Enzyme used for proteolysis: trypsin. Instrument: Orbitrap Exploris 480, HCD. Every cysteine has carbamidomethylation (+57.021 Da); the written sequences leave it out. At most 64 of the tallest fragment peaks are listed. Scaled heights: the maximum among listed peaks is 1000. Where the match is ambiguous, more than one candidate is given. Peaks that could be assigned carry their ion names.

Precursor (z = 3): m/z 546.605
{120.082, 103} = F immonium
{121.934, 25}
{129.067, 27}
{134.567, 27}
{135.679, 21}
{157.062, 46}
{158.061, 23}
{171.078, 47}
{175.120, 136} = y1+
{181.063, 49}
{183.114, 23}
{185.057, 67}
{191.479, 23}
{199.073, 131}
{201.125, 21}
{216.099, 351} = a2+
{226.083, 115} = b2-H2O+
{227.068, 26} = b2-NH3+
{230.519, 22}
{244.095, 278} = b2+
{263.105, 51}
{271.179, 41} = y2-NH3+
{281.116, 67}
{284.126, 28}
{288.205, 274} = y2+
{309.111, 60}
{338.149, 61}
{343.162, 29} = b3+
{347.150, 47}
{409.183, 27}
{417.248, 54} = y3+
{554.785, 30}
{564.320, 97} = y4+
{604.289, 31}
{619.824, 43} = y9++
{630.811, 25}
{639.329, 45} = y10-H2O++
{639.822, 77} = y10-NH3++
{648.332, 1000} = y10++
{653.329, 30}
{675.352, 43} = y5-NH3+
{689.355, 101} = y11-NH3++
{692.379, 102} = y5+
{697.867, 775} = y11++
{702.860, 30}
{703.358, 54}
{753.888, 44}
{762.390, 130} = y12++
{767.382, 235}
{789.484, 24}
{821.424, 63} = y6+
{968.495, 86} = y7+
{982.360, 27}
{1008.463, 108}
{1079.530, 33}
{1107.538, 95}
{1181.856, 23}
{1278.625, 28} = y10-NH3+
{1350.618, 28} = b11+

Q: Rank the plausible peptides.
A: NEVGNRFEQFELR - confident